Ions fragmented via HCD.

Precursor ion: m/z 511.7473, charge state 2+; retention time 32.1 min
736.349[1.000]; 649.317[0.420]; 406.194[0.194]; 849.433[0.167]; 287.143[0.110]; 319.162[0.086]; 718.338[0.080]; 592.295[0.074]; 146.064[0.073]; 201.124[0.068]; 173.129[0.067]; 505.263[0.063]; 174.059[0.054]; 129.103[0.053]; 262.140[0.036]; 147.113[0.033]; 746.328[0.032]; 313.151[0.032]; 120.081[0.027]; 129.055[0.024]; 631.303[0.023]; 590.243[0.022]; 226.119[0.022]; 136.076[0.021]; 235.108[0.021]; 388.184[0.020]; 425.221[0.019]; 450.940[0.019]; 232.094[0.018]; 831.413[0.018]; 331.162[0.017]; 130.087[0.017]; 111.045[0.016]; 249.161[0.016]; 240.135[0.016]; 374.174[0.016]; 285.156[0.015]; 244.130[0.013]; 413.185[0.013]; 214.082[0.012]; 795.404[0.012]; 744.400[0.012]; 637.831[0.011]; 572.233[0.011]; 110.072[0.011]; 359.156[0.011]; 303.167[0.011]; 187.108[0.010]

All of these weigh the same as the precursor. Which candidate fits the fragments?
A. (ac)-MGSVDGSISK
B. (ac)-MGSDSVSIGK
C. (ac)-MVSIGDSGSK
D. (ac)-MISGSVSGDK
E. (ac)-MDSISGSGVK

It's D: (ac)-MISGSVSGDK.

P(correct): 99%
Marked peaks:
147.11	y1
262.14	y2
319.16	y3
406.19	y4
505.26	y5
592.30	y6
649.32	y7
736.35	y8
849.43	y9
425.22	y9²⁺
174.06	b1
287.14	b2
374.17	b3
129.10	y1-H2O
130.09	y1-NH3
244.13	y2-H2O
388.18	y4-H2O
631.30	y7-H2O
718.34	y8-H2O
413.19	b4-H2O
146.06	a1
173.13	int(IS-CO)
187.11	int(SV)
201.12	int(IS)
214.08	int(SGS-H2O)
232.09	int(SGS)
331.16	int(SGSV)
359.16	int(VSGD)